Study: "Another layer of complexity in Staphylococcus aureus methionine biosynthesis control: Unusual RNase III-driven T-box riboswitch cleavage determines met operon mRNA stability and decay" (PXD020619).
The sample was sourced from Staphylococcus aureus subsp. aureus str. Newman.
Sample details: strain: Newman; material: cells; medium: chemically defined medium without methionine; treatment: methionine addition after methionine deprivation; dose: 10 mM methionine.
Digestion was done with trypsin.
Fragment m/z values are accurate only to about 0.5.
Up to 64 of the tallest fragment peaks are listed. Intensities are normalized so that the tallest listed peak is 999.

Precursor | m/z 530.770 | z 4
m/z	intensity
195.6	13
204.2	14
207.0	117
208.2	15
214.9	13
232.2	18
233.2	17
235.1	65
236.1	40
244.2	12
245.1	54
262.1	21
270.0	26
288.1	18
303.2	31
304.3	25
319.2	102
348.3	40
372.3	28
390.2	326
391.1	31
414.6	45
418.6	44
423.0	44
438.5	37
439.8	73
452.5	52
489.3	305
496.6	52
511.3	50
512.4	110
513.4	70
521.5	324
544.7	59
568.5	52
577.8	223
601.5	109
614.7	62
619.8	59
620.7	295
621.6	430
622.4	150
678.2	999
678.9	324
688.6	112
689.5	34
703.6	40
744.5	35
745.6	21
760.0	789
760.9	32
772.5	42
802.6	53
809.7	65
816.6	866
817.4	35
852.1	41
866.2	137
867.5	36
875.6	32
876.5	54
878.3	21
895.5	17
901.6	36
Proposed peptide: FFNHEPFQDKDIIVASGR
Certainty: fairly high, 90%
Lower-ranked matches: none
Modifications: none
Molecular formula: C97H142N26O28
Calculated monoisotopic mass: 2119.0487 Da
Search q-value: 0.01
Source protein: Formate dehydrogenase (NWMN_0121, A0A0H3KDH5)
Organism: Staphylococcus aureus
Matched peaks: 232.2 (y2) | 319.2 (y3) | 372.3 (y4-H2O) | 390.2 (y4) | 489.3 (y5) | 577.8 (b14(3+)) | 601.5 (y11(2+) or b15(3+)) | 760.0 (b12(2+)) | 772.5 (b6) | 816.6 (b13(2+)) | 866.2 (b14(2+))